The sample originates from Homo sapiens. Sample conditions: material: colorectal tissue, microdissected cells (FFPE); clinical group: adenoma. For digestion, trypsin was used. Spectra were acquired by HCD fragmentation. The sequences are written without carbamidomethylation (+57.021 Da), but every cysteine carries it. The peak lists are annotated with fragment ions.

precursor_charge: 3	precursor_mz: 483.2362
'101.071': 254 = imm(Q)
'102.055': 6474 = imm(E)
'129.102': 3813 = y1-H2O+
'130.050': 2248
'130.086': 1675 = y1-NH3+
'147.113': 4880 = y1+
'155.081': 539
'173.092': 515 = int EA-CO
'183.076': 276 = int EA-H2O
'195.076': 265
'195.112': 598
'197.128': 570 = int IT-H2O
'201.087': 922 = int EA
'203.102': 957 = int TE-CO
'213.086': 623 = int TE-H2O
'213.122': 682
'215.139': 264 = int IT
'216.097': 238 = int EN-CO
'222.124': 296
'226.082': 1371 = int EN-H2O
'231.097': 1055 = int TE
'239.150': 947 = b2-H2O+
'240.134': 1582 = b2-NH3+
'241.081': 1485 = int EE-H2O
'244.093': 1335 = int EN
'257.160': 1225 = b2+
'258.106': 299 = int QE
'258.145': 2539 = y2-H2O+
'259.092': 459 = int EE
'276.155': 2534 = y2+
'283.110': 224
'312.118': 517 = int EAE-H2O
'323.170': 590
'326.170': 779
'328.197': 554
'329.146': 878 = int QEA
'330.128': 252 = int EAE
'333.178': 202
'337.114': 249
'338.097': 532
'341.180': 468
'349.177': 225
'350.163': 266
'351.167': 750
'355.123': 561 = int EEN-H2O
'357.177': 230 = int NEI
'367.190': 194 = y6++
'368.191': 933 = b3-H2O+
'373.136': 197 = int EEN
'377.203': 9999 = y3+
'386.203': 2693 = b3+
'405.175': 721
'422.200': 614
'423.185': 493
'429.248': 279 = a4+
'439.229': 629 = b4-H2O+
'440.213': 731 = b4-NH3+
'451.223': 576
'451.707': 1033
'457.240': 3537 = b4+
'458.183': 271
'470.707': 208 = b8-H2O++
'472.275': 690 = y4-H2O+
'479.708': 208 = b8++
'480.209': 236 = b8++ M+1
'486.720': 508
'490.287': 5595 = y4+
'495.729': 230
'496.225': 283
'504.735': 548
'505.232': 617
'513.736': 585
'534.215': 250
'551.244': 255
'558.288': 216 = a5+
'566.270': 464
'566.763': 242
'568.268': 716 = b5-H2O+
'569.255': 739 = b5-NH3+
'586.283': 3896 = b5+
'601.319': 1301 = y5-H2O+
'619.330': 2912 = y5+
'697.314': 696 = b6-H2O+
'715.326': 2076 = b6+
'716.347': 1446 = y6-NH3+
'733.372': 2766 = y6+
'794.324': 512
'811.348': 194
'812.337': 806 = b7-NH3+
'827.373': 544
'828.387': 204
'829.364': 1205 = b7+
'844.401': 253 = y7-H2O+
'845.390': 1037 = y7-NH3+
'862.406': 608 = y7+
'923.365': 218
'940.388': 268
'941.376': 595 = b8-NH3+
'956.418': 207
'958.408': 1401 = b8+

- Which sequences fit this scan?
  KQEAEENEITEK [confident]

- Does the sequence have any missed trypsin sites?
  Yes, 1: after K1.